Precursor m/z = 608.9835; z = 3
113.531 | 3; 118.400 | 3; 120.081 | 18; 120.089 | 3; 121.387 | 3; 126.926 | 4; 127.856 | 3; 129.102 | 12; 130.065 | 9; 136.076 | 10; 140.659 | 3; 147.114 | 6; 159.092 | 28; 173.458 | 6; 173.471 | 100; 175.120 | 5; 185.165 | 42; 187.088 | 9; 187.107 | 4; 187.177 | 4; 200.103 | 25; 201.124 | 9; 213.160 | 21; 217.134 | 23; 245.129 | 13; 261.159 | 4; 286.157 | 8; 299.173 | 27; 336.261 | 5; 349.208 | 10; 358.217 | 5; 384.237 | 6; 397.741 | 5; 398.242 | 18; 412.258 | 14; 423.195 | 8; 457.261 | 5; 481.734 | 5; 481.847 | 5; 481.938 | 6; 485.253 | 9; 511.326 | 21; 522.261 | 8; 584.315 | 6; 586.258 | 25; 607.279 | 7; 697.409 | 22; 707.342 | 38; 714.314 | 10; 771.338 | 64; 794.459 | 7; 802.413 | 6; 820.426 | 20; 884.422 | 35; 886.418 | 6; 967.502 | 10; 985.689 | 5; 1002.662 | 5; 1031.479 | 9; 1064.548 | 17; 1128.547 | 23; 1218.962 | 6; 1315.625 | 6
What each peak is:
| m/z | ion |
|---|---|
| 147.11 | y1 |
| 423.20 | y3 |
| 586.26 | y4 |
| 714.31 | y5 |
| 771.34 | y6 |
| 884.42 | y7 |
| 1031.48 | y8 |
| 1128.55 | y9 |
| 707.34 | y11 2+ |
| 213.16 | b2 |
| 412.26 | b4 |
| 511.33 | b5 |
| 697.41 | b6 |
| 794.46 | b7 |
| 129.10 | y1-H2O |
| 522.26 | y4-CH4SO |
| 820.43 | y7-CH4SO |
| 1064.55 | y9-CH4SO |
| 185.17 | a2 |
| 200.10 | AQ internal |
| 217.13 | PF-CO internal |
| 245.13 | PF internal |
| 261.16 | FL internal |
| 286.16 | VW internal |
| 299.17 | VAQ internal |
| 358.22 | PFL internal |
| 398.24 | VAQV internal |
| 485.25 | AQVW internal |
| 120.08 | immonium F |
| 136.08 | immonium Y |
| 159.09 | immonium W |
Match: IVAQVWPFLGQYM[Oxidation]EK (0.99)
Modifications: oxidation on M13
Precursor error: +0.4 ppm
Explained intensity: 68%
Protein match: Extended synaptotagmin-1 (ESYT1, Q9BSJ8)
Protein positions: 145-159
Observed mass: 1823.929 Da
Stretches of unproven order: I1-V2, A3-Q4, M13-E14

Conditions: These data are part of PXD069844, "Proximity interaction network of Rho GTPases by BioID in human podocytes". Organism of origin: Homo sapiens. Doxycycline-induced BirA-Rho GTPase, 50 uM biotin 16 h, RIPA lysis, streptavidin pulldown, gel stacking band, trypsin digestion, nanoLC 3 h gradient, Orbitrap Fusion HCD, Mascot search. Sample details: material: immortalized podocytes, streptavidin pulldown; treatment: BioID bait Cdc42; genotype: wild type. Digestion was done with trypsin. Acquisition instrument: Orbitrap Fusion.